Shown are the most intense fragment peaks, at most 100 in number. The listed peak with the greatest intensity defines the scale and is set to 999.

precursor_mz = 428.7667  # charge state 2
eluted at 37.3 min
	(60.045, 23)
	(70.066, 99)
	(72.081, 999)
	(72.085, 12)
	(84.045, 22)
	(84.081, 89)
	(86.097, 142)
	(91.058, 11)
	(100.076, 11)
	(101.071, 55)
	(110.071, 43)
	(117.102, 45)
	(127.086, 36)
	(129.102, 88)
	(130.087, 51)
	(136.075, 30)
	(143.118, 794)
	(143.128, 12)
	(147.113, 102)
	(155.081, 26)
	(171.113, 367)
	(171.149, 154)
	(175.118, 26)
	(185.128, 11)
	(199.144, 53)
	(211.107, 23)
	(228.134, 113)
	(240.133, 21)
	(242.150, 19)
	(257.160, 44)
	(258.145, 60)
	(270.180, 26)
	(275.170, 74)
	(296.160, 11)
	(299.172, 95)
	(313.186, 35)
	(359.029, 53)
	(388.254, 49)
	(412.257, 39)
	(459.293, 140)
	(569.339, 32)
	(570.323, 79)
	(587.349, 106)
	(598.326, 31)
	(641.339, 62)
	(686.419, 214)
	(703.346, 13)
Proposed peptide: AVVQALQK
Probability correct: 99%
Competing matches: none close
Mods: none
Precursor mass error: +1.2 ppm
Intensity explained: 87%
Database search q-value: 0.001
Order not shown by the fragments: A1-V2
Fragment annotation: [(72.08, "immonium V"), (143.12, "a2"), (171.11, "b2"), (686.42, "y6"), (171.15, "internal VV-CO"), (86.10, "immonium L/I"), (459.29, "y4"), (228.13, "internal VQ"), (587.35, "y5"), (147.11, "y1"), (299.17, "internal VQA"), (84.08, "immonium K-NH3"), (129.10, "y1-H2O"), (570.32, "y5-NH3"), (275.17, "y2"), (258.15, "y2-NH3"), (101.07, "immonium Q"), (199.14, "internal VV"), (130.09, "y1-NH3"), (388.25, "y3"), (257.16, "y2-H2O"), (412.26, "internal VQAL"), (313.19, "internal QAL"), (270.18, "b3"), (84.05, "immonium Q-NH3"), (242.15, "internal LQ"), (185.13, "internal AL")]

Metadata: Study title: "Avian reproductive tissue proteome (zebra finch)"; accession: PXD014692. Taxon: Taeniopygia guttata. The study characterises the germline-restricted chromosome (GRC) of the zebra finch and tests whether GRC-linked gene paralogs are translated. Testes from seven males and ovaries from two females were analysed by gel-fractionated shotgun proteomics, searching for peptides specific to GRC-linked versus autosomal paralogs. Experimental condition: run type: fraction series; extract: RIPA buffer protein extract, SDS-PAGE in-gel tryptic digest. Protease: trypsin. Mass spectrometer: Q Exactive. Fragmentation method: HCD.